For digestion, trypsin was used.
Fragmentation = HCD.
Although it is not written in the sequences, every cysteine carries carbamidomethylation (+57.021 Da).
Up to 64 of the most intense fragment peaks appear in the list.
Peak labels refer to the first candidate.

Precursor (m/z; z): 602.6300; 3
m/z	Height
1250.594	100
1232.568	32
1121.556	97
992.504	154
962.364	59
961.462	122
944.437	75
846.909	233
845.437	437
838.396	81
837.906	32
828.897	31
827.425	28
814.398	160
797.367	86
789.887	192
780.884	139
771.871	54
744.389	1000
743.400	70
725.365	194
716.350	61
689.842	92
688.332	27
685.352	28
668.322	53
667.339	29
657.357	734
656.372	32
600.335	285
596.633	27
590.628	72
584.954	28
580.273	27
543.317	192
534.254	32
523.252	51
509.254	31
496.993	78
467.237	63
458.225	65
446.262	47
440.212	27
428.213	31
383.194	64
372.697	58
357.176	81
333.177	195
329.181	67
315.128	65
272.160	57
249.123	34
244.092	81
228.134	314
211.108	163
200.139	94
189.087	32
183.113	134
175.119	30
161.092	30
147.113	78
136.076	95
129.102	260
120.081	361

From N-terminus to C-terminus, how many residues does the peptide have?
17 residues.

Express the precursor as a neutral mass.
With 1.00728 as the proton mass, (m/z − 1.00728) × 3 = 1804.868 Da.

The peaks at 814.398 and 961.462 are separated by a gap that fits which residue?
The step is 147.064; phenylalanine (F) has residue mass 147.068 and matches it.

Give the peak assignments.
y1 147.113; y3 333.177; y4 446.262; y5 543.317; y5++ 272.160; y6 600.335; y7 657.357; y7++ 329.181; y8 744.389; y8++ 372.697; y9 845.437; y10 992.504; y11 1121.556; y12 1250.594; y13++ 689.842; y14++ 725.365; y15++ 789.887; y16++ 846.909; b2 228.134; b3 357.176; b4 428.213; b6 685.352; b7 814.398; b8 961.462; y1-H2O 129.102; y9-H2O 827.425; y15-H2O++ 780.884; y16-H2O++ 837.906; y16-NH3++ 838.396; b2-NH3 211.108; b6-H2O 667.339; b6-NH3 668.322; b7-NH3 797.367; b8-NH3 944.437; a2 200.139; p-H2O+++ 596.633; internal TS-CO 161.092; internal TS 189.087; internal NE 244.092; internal FT 249.123; internal NEA 315.128; internal EAKE 458.225; internal KEEF 534.254; imm. F 120.081

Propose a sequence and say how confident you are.
LNEAKEEFTSGGPLGQ(+0.98)K, probable, 90%

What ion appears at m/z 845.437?
m/z 845.437 is due to y9, that is, the last 9 residues (TSGGPLGQK), charge 1+.

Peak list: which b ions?
b2, b3, b4, b6, b7 and b8.

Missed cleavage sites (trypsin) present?
missed=1; after K5.

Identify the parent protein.
Platelet-activating factor acetylhydrolase IB subunit beta (PAFAH1B1, P43034), residues 72 to 88.